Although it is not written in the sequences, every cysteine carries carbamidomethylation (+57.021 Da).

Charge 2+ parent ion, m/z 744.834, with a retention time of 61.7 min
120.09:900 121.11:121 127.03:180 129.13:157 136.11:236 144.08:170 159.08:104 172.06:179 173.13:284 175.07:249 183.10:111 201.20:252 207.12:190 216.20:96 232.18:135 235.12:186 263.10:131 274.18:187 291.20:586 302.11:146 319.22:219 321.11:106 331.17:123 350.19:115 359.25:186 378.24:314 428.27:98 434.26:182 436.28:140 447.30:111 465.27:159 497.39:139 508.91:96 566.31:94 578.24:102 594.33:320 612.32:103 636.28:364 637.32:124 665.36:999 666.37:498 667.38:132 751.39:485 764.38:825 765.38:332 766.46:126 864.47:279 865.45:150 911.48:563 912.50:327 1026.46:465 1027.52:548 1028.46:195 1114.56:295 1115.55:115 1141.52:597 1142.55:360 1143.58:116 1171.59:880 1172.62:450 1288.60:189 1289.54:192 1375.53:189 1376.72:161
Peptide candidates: {"ISFDDFVACCVR": "99%"}
Monoisotopic mass: 1487.6537 Da
Protein match: EF-hand domain-containing protein (A0A913WP32)
Position in protein: 143-154
Observed mass: 1487.653 Da
Order not fixed by the main ion series: none
Peak assignments:
120.09 900 imm(F)
121.11 121 unknown
127.03 180 unknown
129.13 157 unknown
136.11 236 unknown
144.08 170 unknown
159.08 104 unknown
172.06 179 unknown
173.13 284 a2
175.07 249 y1
183.10 111 b2-18
201.20 252 b2
207.12 190 unknown
216.20 96 unknown
232.18 135 unknown
235.12 186 unknown
263.10 131 unknown
274.18 187 y2
291.20 586 unknown
302.11 146 unknown
319.22 219 unknown
321.11 106 unknown
331.17 123 unknown
350.19 115 unknown
359.25 186 unknown
378.24 314 unknown
428.27 98 unknown
434.26 182 y3
436.28 140 unknown
447.30 111 unknown
465.27 159 unknown
497.39 139 unknown
508.91 96 unknown
566.31 94 unknown
578.24 102 b5
594.33 320 y4
612.32 103 unknown
636.28 364 unknown
637.32 124 unknown
665.36 999 y5
666.37 498 y5+i
667.38 132 unknown
751.39 485 unknown
764.38 825 y6
765.38 332 y6+i
766.46 126 unknown
864.47 279 unknown
865.45 150 unknown
911.48 563 y7
912.50 327 y7+i
1026.46 465 y8
1027.52 548 unknown
1028.46 195 unknown
1114.56 295 unknown
1115.55 115 unknown
1141.52 597 y9
1142.55 360 y9+i
1143.58 116 unknown
1171.59 880 unknown
1172.62 450 unknown
1288.60 189 y10
1289.54 192 y10+i
1375.53 189 y11
1376.72 161 y11+i

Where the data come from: Species sampled: Exaiptasia diaphana. Experimental condition: material: host tissue fraction (symbionts removed). The digest was prepared with trypsin. Fragmentation: HCD; instrument: Orbitrap Fusion Lumos. Low-resolution MS/MS; allow 0.5 m/z on fragment masses.